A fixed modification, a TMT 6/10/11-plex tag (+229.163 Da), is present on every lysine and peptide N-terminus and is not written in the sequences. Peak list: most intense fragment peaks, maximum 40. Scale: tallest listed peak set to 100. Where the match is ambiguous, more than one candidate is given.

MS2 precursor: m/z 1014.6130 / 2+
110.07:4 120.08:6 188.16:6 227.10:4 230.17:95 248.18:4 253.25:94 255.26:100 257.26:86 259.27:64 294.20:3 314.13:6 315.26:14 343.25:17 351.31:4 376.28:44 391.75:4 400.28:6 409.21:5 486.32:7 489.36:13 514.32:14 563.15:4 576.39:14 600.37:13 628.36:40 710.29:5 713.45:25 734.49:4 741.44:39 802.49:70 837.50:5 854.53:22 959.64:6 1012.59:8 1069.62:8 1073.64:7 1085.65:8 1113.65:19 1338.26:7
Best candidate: LGNNLLTGTIPESIK
Match probability: 0.99
Formula: C85[13C]8H160N20[15N]2O27
Precursor error: +4.0 ppm
Intensity explained: 54%
Backbone bonds with an ion: 13 of 14
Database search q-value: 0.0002
Neutral mass: 2027.211 Da
Stretches of unproven order: P11-E12
What each peak is: 230.17: tag ion, 314.13: internal PES, 315.26: a1, 343.25: b1, 376.28: y1, 400.28: b2, 486.32: a3, 489.36: y2, 514.32: b3, 576.39: y3, 600.37: a4, 628.36: b4, 713.45: a5, 741.44: b5, 802.49: y5, 837.50: b6-NH3, 854.53: b6, 1012.59: b8, 1073.64: y8, 1085.65: a9, 1113.65: b9

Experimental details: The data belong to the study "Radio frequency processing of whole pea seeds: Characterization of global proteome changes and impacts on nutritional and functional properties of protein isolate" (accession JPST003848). Sampled organism(s): Lathyrus oleraceus subsp. oleraceus. Sample details: material: seed protein isolate. Enzyme: trypsin. The peptides were measured on Q Exactive.